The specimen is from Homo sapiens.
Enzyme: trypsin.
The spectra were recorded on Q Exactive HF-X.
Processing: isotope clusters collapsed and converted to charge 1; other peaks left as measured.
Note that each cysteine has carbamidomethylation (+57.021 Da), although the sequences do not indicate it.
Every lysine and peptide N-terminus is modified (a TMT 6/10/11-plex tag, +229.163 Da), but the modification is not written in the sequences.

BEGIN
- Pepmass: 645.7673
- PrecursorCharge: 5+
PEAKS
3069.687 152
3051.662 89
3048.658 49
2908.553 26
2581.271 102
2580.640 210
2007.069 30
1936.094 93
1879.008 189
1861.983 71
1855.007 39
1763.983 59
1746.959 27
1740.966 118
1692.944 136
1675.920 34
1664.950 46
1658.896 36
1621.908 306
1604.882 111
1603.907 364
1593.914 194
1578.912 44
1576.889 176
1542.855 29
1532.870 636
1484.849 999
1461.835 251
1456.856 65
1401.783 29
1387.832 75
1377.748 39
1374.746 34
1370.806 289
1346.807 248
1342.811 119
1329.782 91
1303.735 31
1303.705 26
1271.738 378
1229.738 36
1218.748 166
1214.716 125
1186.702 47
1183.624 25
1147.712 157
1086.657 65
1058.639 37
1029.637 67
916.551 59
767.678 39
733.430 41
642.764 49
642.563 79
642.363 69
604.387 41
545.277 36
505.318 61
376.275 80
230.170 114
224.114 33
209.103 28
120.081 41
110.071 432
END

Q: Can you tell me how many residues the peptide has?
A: 22 residues.

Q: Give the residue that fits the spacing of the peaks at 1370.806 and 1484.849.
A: The difference is 114.043, which corresponds to asparagine (N), residue mass 114.043.

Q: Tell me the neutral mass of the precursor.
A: 3223.800 Da, found by subtracting 1.00728 from the m/z and multiplying the difference by 5.

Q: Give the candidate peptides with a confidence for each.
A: EAEKLGQGVNHAADQAGKEVEK
Conf.: 99%

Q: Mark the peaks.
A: 1484.849 = b10; 1532.870 = y10; 110.071 = imm H; 1271.738 = b8; 1603.907 = y11; 1621.908 = b11; 1370.806 = b9; 1461.835 = y9; 1346.807 = y8; 1593.914 = a11; 1879.008 = b14; 1218.748 = y7; 1147.712 = y6; 1692.944 = b12; 1214.716 = b7; 1342.811 = a9; 1740.966 = y12; 230.170 = whole tag; 1604.882 = b11-NH3; 1329.782 = y8-NH3; 376.275 = y1; 642.563 = parent-NH3^5 isotope; 1861.983 = b14-NH3; 642.363 = parent-NH3^5; 1029.637 = b5; 1456.856 = a10; 1086.657 = b6; 505.318 = y2; 916.551 = b4; 1763.983 = b13; 642.764 = parent-NH3^5 2nd isotope; 1664.950 = a12; 604.387 = y3; 733.430 = y4; 1855.007 = y13; 1675.920 = b12-NH3; 2007.069 = b15; 209.103 = internal-HA; 1746.959 = b13-NH3

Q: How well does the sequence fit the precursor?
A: Calculation gives m/z 645.7667, hence an error of +0.9 ppm.

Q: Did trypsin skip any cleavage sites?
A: 2 found, after K4 and K18.

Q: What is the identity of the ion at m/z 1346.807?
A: m/z 1346.807 represents y8, namely the last 8 residues (QAGKEVEK), charge 1+.

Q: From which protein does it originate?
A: Suprabasin (SBSN, Q6UWP8), residues 490 to 511.